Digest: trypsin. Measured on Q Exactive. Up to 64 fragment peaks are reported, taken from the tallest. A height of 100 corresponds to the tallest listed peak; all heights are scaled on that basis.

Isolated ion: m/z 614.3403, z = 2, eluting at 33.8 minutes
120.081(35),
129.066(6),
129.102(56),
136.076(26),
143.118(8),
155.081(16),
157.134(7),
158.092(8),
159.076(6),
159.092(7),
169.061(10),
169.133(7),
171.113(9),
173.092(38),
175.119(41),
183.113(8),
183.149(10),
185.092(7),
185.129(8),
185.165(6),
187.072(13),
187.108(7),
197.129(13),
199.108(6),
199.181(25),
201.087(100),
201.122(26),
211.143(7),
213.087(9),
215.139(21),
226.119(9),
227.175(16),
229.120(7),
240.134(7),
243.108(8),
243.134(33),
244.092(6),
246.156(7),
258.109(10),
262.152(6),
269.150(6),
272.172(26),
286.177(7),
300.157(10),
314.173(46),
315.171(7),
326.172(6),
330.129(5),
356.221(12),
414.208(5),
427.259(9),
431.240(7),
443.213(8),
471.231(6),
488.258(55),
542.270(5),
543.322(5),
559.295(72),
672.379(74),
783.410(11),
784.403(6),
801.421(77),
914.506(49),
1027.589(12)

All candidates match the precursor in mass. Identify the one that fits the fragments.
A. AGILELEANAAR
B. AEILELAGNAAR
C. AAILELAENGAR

Choice B, AEILELAGNAAR.

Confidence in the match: firm, 99%
Interpreted peaks: 201.09 -> b2, 801.42 -> y8, 672.38 -> y7, 559.30 -> y6, 488.26 -> y5, 914.51 -> y9, 314.17 -> b3, 175.12 -> y1, 173.09 -> a2, 243.13 -> int(EI), 199.18 -> int(IL-CO), 215.14 -> int(EI-CO), 227.18 -> int(IL), 356.22 -> int(EIL), 1027.59 -> y10, 783.41 -> y8-H2O, 427.26 -> b4, 243.11 -> int(AGN), 185.13 -> int(LA), 158.09 -> y1-NH3, 157.13 -> int(LA-CO), 286.18 -> a3, 431.24 -> y4, 246.16 -> y2, 471.23 -> y5-NH3, 129.07 -> int(AG), 542.27 -> y6-NH3, 414.21 -> y4-NH3